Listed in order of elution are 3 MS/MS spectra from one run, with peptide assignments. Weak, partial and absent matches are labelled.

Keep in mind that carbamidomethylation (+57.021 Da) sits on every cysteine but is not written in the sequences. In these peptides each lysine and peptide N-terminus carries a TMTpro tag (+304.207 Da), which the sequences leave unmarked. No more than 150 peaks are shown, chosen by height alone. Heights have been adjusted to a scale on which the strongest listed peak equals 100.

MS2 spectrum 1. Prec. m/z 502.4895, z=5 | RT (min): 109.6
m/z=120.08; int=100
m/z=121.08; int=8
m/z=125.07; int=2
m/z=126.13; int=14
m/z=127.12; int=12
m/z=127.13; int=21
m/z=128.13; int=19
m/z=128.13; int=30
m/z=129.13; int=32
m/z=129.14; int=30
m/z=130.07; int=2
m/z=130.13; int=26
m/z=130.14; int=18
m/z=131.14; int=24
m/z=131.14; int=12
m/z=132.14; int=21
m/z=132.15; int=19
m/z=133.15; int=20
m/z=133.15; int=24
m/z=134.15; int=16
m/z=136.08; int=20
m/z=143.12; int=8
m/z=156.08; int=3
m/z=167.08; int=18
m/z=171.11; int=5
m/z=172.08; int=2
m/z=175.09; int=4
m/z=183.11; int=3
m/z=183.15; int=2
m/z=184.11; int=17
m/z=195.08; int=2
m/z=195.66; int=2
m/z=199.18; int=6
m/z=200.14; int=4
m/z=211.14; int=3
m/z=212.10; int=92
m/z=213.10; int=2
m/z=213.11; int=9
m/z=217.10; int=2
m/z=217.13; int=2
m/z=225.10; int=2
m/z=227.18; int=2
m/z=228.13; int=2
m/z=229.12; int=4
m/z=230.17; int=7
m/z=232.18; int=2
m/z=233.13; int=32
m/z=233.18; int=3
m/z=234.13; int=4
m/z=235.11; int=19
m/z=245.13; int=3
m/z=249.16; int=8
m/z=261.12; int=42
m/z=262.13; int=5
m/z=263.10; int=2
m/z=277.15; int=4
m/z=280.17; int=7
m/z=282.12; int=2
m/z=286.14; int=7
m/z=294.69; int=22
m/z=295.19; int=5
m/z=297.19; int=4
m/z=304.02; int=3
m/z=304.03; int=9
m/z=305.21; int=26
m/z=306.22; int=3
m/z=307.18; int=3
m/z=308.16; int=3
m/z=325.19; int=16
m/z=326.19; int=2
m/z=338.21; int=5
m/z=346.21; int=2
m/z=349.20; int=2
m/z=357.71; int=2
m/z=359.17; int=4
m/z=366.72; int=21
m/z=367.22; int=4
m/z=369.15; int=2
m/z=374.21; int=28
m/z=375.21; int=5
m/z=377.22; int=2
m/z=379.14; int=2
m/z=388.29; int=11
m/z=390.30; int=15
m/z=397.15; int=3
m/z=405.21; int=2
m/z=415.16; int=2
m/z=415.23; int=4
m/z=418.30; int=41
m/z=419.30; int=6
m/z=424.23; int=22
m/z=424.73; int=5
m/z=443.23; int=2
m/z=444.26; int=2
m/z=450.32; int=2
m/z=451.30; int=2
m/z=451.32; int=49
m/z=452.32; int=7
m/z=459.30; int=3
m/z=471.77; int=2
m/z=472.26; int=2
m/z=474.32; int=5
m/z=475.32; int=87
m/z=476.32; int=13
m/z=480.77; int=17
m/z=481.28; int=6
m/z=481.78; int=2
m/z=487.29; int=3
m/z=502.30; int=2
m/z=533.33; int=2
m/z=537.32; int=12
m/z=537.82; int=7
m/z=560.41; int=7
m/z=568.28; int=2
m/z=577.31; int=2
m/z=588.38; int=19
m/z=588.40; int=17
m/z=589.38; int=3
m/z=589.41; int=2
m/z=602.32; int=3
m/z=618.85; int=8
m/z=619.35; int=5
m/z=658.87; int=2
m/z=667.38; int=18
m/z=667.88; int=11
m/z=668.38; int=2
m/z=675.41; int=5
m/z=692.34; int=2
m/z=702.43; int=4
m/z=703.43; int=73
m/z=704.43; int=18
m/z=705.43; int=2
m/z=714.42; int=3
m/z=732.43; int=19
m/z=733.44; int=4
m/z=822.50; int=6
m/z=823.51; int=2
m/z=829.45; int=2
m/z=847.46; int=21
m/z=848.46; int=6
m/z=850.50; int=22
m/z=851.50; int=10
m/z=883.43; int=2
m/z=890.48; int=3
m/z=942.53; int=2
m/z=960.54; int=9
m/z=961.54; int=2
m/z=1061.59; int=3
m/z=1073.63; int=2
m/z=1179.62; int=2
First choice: LGLDFPNLPYLIDGSHK selected as M+1, 99%
Peak assignments:
ion	m/z
imm. F	120.08
internal-PN	212.10
b2	475.32
b4	703.43
y1	451.32
internal-PY	261.12
b1	418.30
internal-PY-CO	233.13
reporter ion	129.13
reporter ion	129.14
reporter ion	128.13
internal-LPY	374.21
reporter ion	130.13
cleaved tag	305.21
reporter ion	131.14
reporter ion	133.15
y2++	294.69
y5++	424.23
b5	850.50
y4++	366.72
reporter ion	127.13
y5	847.46
reporter ion	132.14
reporter ion	133.15
imm. Y	136.08
reporter ion	128.13
y2	588.38
reporter ion	132.15
y4	732.43
internal-DF-CO	235.11
y9++	667.38
reporter ion	130.14
b4 iso1	704.43
b3	588.40
internal-PN-CO	184.11
y6++	480.77
internal-PNL	325.19
reporter ion	134.15
a1	390.30
reporter ion	126.13
b2 iso1	476.32
y7++	537.32
reporter ion	131.14
reporter ion	127.12
y9++ iso1	667.88
b5 iso1	851.50
internal-PN iso1	213.11
y6	960.54
imm. F iso1	121.08
internal-YL-CO	249.16
internal-GL-CO	143.12
y8++	618.85
y1 iso1	452.32
y7++ iso1	537.82
a3	560.41
internal-GLD	286.14
y6++ iso1	481.28
internal-LI-CO	199.18
y5 iso1	848.46
a5	822.50
b1 iso1	419.30
y5++ iso1	424.73
internal-LPY iso1	375.21
y3	675.41
y2++ iso1	295.19
internal-PY iso1	262.13
y3++	338.21
internal-GL	171.11
y8++ iso1	619.35
y4++ iso1	367.22
internal-YL	277.15
internal-NL-CO	200.14
internal-PY-CO iso1	234.13
y5-H2O++	415.23
internal-LD	229.12
internal-FPN	359.17
y4 iso1	733.44
internal-DGSH	397.15
internal-PYLID	602.32
b7	1061.59
cleaved tag iso1	306.22
y4-H2O	714.42
internal-LPYL	487.29
internal-FP	245.13
y2 iso1	589.38
internal-LP	211.14
y7	1073.63
y9++ iso2	668.38
y5-H2O	829.45
b3 iso1	589.41
y6-H2O++	471.77
y4-H2O++	357.71
internal-PNL iso1	326.19
internal-NL	228.13
internal-LI	227.18
a5 iso1	823.51
internal-GSH	282.12
internal-FP-CO	217.13
internal-SH	225.10
internal-LP-CO	183.15
internal-DF	263.10
y6 iso1	961.54
internal-FPNL	472.26
b4 iso2	705.43
y6-H2O	942.53
y6++ iso2	481.78

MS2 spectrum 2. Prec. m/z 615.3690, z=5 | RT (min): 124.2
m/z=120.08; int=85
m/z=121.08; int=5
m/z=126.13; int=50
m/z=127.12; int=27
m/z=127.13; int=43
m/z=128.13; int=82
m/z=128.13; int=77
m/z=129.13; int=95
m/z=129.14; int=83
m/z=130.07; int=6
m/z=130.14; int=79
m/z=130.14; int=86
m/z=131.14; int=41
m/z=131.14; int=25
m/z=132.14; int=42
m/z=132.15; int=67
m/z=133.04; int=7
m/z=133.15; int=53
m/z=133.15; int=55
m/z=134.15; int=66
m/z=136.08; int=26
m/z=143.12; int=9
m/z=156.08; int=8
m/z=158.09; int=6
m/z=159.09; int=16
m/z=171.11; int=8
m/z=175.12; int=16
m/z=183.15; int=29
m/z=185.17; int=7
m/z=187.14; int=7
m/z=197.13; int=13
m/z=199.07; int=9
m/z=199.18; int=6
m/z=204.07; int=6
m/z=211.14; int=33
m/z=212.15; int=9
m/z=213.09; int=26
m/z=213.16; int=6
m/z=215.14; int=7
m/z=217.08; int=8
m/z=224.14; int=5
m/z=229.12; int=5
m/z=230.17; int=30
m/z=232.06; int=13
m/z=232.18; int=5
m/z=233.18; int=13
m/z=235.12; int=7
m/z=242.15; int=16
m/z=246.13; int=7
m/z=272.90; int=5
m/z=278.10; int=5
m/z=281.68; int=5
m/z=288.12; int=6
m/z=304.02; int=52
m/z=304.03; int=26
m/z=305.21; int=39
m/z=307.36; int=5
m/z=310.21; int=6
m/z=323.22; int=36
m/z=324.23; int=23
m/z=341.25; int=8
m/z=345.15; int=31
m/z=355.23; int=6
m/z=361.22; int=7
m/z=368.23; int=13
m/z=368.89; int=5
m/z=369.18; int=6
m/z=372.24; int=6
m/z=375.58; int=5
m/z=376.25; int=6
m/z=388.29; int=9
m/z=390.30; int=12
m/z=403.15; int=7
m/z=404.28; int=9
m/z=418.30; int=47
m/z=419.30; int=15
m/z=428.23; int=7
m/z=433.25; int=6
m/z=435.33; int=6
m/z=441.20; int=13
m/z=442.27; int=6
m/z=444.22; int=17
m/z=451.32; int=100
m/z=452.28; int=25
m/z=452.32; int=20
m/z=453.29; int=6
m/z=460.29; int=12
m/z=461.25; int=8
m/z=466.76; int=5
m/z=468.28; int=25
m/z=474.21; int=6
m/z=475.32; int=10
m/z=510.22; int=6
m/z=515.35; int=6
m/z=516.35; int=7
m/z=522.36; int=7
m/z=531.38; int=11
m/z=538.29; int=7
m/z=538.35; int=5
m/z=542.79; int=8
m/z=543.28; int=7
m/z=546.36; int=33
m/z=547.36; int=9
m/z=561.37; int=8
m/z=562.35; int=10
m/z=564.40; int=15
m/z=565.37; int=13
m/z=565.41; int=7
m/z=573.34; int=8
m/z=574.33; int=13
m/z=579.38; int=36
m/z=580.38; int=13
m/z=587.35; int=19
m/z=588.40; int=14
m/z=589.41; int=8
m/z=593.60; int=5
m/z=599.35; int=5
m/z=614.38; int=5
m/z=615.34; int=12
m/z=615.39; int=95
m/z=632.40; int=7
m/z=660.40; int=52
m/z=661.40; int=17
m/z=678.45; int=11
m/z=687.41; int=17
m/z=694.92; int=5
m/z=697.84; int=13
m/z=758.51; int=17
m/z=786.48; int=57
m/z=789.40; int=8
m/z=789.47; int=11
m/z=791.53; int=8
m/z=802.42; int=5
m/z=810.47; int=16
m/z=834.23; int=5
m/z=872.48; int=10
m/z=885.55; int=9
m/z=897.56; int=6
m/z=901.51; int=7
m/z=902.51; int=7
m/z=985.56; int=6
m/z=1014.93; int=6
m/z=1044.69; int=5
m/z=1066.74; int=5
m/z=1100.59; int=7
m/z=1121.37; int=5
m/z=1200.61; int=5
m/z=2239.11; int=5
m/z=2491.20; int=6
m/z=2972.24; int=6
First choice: LQNPDLDSEALLTLPLLQLVQK selected as M+3, 98%
Peak assignments:
ion	m/z
y1	451.32
reporter ion	129.13
reporter ion	130.14
reporter ion	129.14
reporter ion	128.13
reporter ion	130.14
reporter ion	128.13
reporter ion	132.15
reporter ion	134.15
reporter ion	133.15
reporter ion	133.15
b3	660.40
reporter ion	126.13
b1	418.30
reporter ion	127.13
reporter ion	132.14
reporter ion	131.14
cleaved tag	305.21
y2	579.38
b2	546.36
reporter ion	127.12
internal-PLLQ	452.28
reporter ion	131.14
internal-LPL	324.23
y1 iso1	452.32
b3 iso1	661.40
b1 iso1	419.30
internal-PLLQL	565.37
internal-PDLD	441.20
y2 iso1	580.38
a1	390.30
y3	678.45
b5	872.48
y2-NH3	562.35
b2 iso1	547.36
y2-H2O	561.37
y4	791.53
b7	1100.59
a3	632.40
internal-DSEA	403.15
b6	985.56
internal-LLQ	355.23
internal-SEA	288.12
internal-PLLQ iso1	453.29
y2-NH3++	281.68

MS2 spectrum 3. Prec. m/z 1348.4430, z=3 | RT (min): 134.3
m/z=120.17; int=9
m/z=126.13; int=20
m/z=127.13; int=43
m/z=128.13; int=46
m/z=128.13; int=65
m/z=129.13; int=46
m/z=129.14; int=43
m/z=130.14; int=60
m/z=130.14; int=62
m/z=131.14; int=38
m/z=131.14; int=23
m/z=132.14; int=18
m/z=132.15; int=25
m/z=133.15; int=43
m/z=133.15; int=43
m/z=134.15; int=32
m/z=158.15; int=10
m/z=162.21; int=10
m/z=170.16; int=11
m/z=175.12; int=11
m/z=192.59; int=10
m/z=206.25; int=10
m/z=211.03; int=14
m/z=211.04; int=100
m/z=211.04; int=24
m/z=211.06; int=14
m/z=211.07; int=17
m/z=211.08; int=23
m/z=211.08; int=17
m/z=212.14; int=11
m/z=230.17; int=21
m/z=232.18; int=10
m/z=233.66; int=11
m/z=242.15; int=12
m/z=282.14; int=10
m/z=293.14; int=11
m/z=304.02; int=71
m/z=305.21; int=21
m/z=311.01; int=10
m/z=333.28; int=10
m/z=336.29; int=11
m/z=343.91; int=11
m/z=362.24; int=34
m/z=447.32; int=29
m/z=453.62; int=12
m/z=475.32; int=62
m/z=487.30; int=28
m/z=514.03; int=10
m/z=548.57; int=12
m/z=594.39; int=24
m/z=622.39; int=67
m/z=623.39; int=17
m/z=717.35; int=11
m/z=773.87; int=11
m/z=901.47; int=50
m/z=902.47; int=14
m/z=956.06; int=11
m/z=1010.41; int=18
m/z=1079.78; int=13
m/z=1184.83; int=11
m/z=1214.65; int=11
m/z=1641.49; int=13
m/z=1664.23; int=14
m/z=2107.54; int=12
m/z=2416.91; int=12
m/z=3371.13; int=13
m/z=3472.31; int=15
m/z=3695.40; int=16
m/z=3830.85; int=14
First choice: GIFPPQLEKPTMAVIGLVQSLGAAIPTTDLQAR selected as M+2, 60% / something unlisted, 40%
Peak assignments:
ion	m/z
b3	622.39
reporter ion	128.13
reporter ion	130.14
b2	475.32
reporter ion	130.14
y8	901.47
reporter ion	129.13
reporter ion	128.13
reporter ion	133.15
reporter ion	127.13
reporter ion	133.15
reporter ion	129.14
reporter ion	131.14
b1	362.24
reporter ion	134.15
a2	447.32
y4	487.30
reporter ion	132.15
a3	594.39
reporter ion	131.14
cleaved tag	305.21
reporter ion	126.13
reporter ion	132.14
b3 iso1	623.39
y8 iso1	902.47
internal-LGA	242.15
y1	175.12

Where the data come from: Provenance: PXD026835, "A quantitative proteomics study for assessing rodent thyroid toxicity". Material from Rattus norvegicus was analysed. Sample details: strain: Wistar (RjHan:WI), male; material: liver; fraction: 1. Enzyme: trypsin. Peptides were fragmented with HCD and the spectra were recorded on Q Exactive HF.